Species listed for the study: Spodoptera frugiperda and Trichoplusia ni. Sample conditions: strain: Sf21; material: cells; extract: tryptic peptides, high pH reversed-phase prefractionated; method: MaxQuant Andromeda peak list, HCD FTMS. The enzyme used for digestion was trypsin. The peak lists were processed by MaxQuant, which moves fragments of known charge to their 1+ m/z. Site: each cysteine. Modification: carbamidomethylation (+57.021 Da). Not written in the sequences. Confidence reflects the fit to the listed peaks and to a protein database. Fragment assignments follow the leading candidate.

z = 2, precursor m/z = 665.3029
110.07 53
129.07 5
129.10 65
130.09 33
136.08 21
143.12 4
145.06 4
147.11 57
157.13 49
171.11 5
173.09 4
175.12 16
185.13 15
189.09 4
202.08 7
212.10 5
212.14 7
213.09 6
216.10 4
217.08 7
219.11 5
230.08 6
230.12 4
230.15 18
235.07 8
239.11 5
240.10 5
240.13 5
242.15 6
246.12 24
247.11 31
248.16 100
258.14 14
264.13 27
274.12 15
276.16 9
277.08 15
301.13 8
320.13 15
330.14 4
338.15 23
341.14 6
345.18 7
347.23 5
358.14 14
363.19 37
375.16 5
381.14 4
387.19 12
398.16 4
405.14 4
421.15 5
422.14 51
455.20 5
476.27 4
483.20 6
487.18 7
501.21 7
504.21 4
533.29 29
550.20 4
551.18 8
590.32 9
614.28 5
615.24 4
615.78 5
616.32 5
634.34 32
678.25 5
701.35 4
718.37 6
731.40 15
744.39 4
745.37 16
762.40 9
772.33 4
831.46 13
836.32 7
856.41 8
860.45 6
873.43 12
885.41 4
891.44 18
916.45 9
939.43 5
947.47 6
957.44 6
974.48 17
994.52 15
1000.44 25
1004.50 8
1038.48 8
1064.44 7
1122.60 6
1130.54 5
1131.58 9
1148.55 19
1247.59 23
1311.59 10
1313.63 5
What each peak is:
ion	m/z
y1 +K	147.11
y2 +T	248.16
y3 +D	363.19
y4 +I	476.27
y5 +G	533.29
y6 +T	634.34
y7 +Q	762.40
y8 +E	891.44
y9 +M(ox)	1038.48
y1-H2O	129.10
y1-NH3	130.09
y2-H2O	230.15
y3-H2O	345.18
y5-H2O++	258.14
y7-H2O	744.39
y7-NH3	745.37
y8-H2O	873.43
y9-CH4SO	974.48
b2-H2O	274.12
b3-CH4SO	375.16
b3-H2O	421.15
b3-NH3	422.14
b4-CH4SO	504.21
b4-H2O	550.20
b4-NH3	551.18
b5-H2O	678.25
b7-H2O	836.32
b9-H2O	1064.44
a2	264.13
internal GI-CO	143.12
internal GI	171.11
internal DT-CO	189.09
internal QT-H2O	212.10
internal DT	217.08
internal QT	230.12
internal M(ox)E	277.08
internal TGID	387.19
internal M(ox)EQ	405.14
Imm-Y	136.08
Putative peptide: QYM(ox)EQTGIDTK
How sure: 99%
Mods: oxidation on M3; Elemental formula: C55H88N14O22S; Calculated mass: 1328.5918 Da; Error: -0.4 ppm; Matched intensity: 53%; Cleavages seen: 9 of 10; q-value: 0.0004; Precursor neutral mass: 1328.591 Da